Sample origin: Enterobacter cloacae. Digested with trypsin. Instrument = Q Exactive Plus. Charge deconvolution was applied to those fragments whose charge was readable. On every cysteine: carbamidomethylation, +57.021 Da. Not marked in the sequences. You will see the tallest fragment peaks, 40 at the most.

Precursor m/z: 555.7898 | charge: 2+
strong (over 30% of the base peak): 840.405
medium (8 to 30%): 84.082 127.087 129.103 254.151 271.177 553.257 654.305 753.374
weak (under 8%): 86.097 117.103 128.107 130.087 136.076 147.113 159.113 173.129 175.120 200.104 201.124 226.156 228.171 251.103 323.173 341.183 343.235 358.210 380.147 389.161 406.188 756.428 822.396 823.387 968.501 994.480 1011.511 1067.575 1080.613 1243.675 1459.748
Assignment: VK(carb)SVTFCAR [90%]
Matched intensity: 67% | Bonds covered: 7 of 8 | Measured neutral mass: 1109.565 Da
Fragment assignments: y1 at 175.120, y3 at 406.188, y4 at 553.257, y5 at 654.305, y6 at 753.374, y7 at 840.405, y8 at 1011.511, b2 at 271.177, b3 at 358.210, y3-17 at 389.161, y7-18 at 822.396, y7-17 at 823.387, y8-17 at 994.480, b2-17 at 254.151, b3-17 at 341.183, internal-VT-28 at 173.129, internal-VT at 201.124